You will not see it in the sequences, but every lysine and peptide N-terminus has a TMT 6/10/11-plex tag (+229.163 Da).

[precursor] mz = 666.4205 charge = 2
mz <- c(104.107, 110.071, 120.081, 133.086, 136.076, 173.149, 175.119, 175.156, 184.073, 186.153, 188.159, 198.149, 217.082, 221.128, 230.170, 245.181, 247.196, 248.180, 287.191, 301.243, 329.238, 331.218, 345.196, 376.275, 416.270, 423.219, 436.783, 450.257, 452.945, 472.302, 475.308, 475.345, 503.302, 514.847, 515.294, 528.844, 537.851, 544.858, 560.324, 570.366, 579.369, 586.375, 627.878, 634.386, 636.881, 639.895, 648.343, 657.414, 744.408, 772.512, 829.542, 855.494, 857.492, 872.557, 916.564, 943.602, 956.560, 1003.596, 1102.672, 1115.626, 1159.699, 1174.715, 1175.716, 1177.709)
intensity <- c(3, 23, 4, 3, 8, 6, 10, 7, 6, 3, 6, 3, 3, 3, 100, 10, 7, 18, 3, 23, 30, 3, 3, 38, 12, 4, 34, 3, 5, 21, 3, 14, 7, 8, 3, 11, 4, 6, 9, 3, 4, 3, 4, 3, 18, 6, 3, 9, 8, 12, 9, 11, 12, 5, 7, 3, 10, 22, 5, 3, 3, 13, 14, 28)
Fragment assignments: 230.170 = tag ion; 301.243 = a1; 329.238 = b1; 376.275 = y1; 416.270 = b2; 475.308 = a3; 475.345 = y2; 503.302 = b3; 560.324 = b4; 657.414 = prec-H2O++; 744.408 = b6; 772.512 = y5; 857.492 = b7; 916.564 = y7; 956.560 = b8; 1003.596 = y8
Rank 1: VSSGPSIVK
Estimated confidence: confident
Alternative assignments: none
Measured neutral mass: 1330.826 Da
Cleavage: one end was not made by the enzyme

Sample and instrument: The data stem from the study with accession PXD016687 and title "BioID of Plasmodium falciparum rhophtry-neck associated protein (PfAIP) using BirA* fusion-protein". The origin of the sample is Plasmodium falciparum. Sample conditions: material: schizont-infected erythrocytes; genotype: PfAIP-2xFKBP-GFP with mCherry-FRB-BirA* ligase; extract: streptavidin enrichment of biotinylated proteins; method: TMT labelling, nanoLC-MS/MS Q Exactive Plus, positive DDA; mixed samples: rapalog-treated and untreated. Proteins were cut into peptides with trypsin.